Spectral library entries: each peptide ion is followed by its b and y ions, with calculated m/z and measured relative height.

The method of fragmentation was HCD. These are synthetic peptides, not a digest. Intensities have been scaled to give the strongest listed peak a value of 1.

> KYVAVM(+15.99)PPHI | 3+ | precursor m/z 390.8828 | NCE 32
132.102 = 0.34 "y1"
232.137 = 0.04 "y4++"
269.161 = 0.54 "y2"
292.166 = 0.04 "b2"
366.214 = 0.41 "y3"
391.234 = 0.19 "b3"
462.271 = 0.57 "b4"
463.266 = 1.00 "y4"
561.340 = 0.68 "b5"
610.302 = 0.07 "y5"

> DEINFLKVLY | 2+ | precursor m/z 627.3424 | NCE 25
182.081 = 1.00 "y1"
245.077 = 0.73 "b2"
295.165 = 0.43 "y2"
358.161 = 0.24 "b3"
472.204 = 0.11 "b4"
480.263 = 0.09 "b8++"
505.308 = 0.15 "y8++"
522.329 = 0.13 "y4"
536.805 = 0.12 "b9++"
619.272 = 0.13 "b5"
635.413 = 0.25 "y5"
732.356 = 0.17 "b6"
782.481 = 0.31 "y6"
860.451 = 0.09 "b7"
896.524 = 0.48 "y7"
959.520 = 0.78 "b8"
1009.608 = 0.10 "y8"
1072.604 = 0.58 "b9"

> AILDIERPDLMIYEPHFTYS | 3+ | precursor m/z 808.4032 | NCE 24
106.050 = 0.06 "y1"
185.128 = 0.55 "b2"
269.113 = 0.07 "y2"
298.213 = 0.11 "b3"
376.174 = 0.01 "y6++"
413.239 = 0.13 "b4"
512.277 = 0.04 "b9++"
517.229 = 0.01 "y4"
522.227 = 0.07 "y8++"
526.324 = 0.04 "b5"
568.819 = 0.12 "b10++"
578.769 = 0.06 "y9++"
634.339 = 0.12 "b11++"
654.288 = 0.04 "y5"
655.366 = 0.02 "b6"
690.881 = 0.07 "b12++"
751.341 = 0.43 "y6"
758.345 = 0.01 "y12++"
772.413 = 0.01 "b13++"
806.871 = 0.02 "y13++"
811.467 = 0.07 "b7"
836.934 = 0.01 "b14++"
880.384 = 0.14 "y7"
884.922 = 0.07 "y14++"
949.443 = 0.22 "y15++"
953.990 = 0.01 "b16++"
1005.985 = 0.17 "y16++"
1023.547 = 0.06 "b9"
1027.524 = 0.03 "b17++"
1043.447 = 0.48 "y8"
1063.499 = 0.54 "y17++"
1078.048 = 0.09 "b18++"
1120.041 = 1.00 "y18++"
1136.631 = 0.21 "b10"
1156.531 = 0.14 "y9"
1159.580 = 0.04 "b19++"
1267.672 = 0.31 "b11"
1287.571 = 0.03 "y10"
1380.755 = 0.09 "b12"
1400.656 = 0.02 "y11"
1612.735 = 0.01 "y13"

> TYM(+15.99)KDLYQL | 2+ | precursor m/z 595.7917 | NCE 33
132.102 = 0.53 "y1"
260.160 = 0.37 "y2"
265.118 = 0.56 "b2"
328.141 = 0.05 "b5++"
384.683 = 0.07 "b6++"
412.154 = 0.23 "b3"
423.224 = 0.10 "y3"
466.215 = 0.07 "b7++"
540.249 = 0.11 "b4"
655.276 = 0.67 "b5"
768.360 = 1.00 "b6"
779.430 = 0.25 "y6"
926.465 = 0.32 "y7"
931.423 = 0.45 "b7"
1059.482 = 0.04 "b8"

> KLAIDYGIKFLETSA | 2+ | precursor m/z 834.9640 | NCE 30
177.087 = 0.46 "y2"
242.186 = 0.42 "b2"
278.135 = 0.42 "y3"
313.223 = 0.41 "b3"
407.177 = 0.18 "y4"
426.307 = 0.65 "b4"
541.334 = 0.74 "b5"
575.337 = 0.26 "b10++"
631.879 = 0.16 "b11++"
667.330 = 0.11 "y6"
696.400 = 0.34 "b12++"
704.398 = 0.40 "b6"
746.924 = 0.48 "b13++"
761.419 = 0.27 "b7"
790.440 = 0.29 "b14++"
795.425 = 0.49 "y7"
874.503 = 1.00 "b8"
908.509 = 0.16 "y8"
965.530 = 0.28 "y9"
1002.598 = 0.30 "b9"
1128.594 = 0.34 "y10"
1149.667 = 0.20 "b10"
1243.620 = 0.37 "y11"
1262.751 = 0.27 "b11"
1356.705 = 0.12 "y12"
1391.793 = 0.18 "b12"
1427.742 = 0.22 "y13"